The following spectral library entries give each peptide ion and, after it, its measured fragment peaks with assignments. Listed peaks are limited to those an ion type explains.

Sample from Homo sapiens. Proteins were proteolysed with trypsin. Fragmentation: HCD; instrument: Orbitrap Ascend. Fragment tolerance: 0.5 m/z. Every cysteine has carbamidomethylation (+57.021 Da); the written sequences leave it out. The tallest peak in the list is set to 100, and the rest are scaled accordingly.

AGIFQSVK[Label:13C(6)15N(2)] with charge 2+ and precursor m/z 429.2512
```text
616.41 [100.0] = y5
341.20 [32.3] = y3
786.54 [29.6] = y7
120.10 [22.6] = immonium F
469.28 [17.0] = y4
137.18 [14.3] = y1-18
155.12 [13.5] = y1
729.46 [13.2] = y6
452.24 [12.5] = y4-17
451.31 [8.8] = y4-18
254.17 [7.6] = y2
129.12 [6.0] = b2
598.39 [5.4] = y5-18
242.12 [2.9] = b3
308.74 [2.6] = y5^2+
685.45 [2.5] = b7-18
323.25 [2.3] = y3-18
389.20 [2.3] = b4
```
P(correct): 99%

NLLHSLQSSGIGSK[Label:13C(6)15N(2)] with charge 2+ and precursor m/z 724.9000
```text
971.58 [100.0] = y10
554.76 [91.8] = y11^2+
1108.68 [88.5] = y11
715.87 [52.7] = precursor-18^2+
200.13 [52.6] = a2
228.06 [32.4] = b2
611.53 [31.4] = y12^2+
1221.63 [31.1] = y12
341.26 [30.5] = b3
643.44 [30.1] = y7
299.14 [28.9] = y3
565.33 [26.3] = b5
137.07 [22.8] = y1-18
884.50 [22.4] = y9
660.30 [19.8] = b6-18
980.59 [19.6] = b9
771.48 [18.9] = y8
469.36 [18.7] = y5
478.35 [18.3] = b4
242.16 [15.9] = y2
1090.64 [15.7] = y11-18
155.14 [15.5] = y1
754.47 [15.4] = y8-17
556.24 [15.3] = y6
412.18 [14.8] = y4
```
P(correct): 99%

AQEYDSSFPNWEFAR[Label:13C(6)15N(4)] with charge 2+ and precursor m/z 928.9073
```text
1250.70 [100.0] = y10
1365.59 [88.1] = y11
1657.80 [82.3] = y13
919.79 [81.2] = precursor-18^2+
200.07 [77.1] = b2
185.16 [74.3] = y1
1163.61 [73.0] = y9
1528.70 [70.2] = y12
475.21 [62.6] = b4-17
183.12 [47.1] = b2-17
1076.58 [44.7] = y8
329.24 [37.7] = b3
```
P(correct): 99%

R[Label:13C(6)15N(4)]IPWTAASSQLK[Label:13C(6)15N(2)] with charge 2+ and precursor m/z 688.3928
```text
1108.64 [100.0] = b10
137.08 [60.0] = y1-18
679.57 [59.6] = precursor-18^2+
1221.74 [52.4] = b11
980.62 [47.7] = b9
268.15 [39.0] = y2
1080.61 [37.5] = a10
570.35 [34.3] = y5
735.41 [33.6] = b6
806.58 [32.9] = b7
280.24 [29.0] = b2
646.44 [23.9] = b5-18
865.57 [21.9] = a8
403.86 [21.1] = b7^2+
641.28 [18.6] = y6
447.22 [18.3] = b8^2+
664.45 [17.8] = b5
893.60 [17.6] = b8
778.49 [16.3] = a7
```
P(correct): 99%